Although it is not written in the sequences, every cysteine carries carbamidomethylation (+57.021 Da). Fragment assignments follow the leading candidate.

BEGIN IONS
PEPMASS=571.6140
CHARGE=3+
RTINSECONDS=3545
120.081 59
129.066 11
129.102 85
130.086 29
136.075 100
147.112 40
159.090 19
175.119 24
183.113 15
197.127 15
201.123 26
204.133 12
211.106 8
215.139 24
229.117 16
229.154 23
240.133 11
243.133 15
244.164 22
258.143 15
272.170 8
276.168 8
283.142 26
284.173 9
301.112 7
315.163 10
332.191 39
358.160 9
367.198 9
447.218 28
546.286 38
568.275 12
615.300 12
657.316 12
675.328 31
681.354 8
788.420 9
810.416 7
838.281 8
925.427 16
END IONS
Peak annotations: imm F at 120.081, y1-H2O at 129.102, y1-NH3 at 130.086, imm Y at 136.075, y1 at 147.112, internal-DL-CO at 201.123, internal-EL-CO at 215.139, internal-DL at 229.117, internal-EL at 243.133, y2-NH3 at 258.143, internal-FK at 276.168, a2 at 283.142, internal-DGQ at 301.112, y3-NH3 at 315.163, y3 at 332.191, internal-LED at 358.160, y4 at 447.218, y5 at 546.286, b4 at 568.275, y6-H2O at 657.316, y6 at 675.328, b5 at 681.354, y7 at 788.420, b7 at 925.427
Proposed peptides:
1) YFKELEDLEVDGQK (confidence 99%)
Monoisotopic mass: 1711.8305 Da
Precursor mass error: -6.0 ppm
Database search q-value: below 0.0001
Protein: RNA cytosine C(5)-methyltransferase NSUN2 (Nsun2, Q1HFZ0)
Location: 98-111
Organism: Mus musculus
Measured neutral mass: 1711.820 Da

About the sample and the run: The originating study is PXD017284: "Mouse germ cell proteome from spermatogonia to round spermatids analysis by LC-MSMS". The sample under study is from Mus musculus. Sample conditions: material: male germ cells; fraction: fraction 1. Proteins were subjected to digestion with trypsin. Precursors were fragmented using HCD; instrument: Q Exactive HF.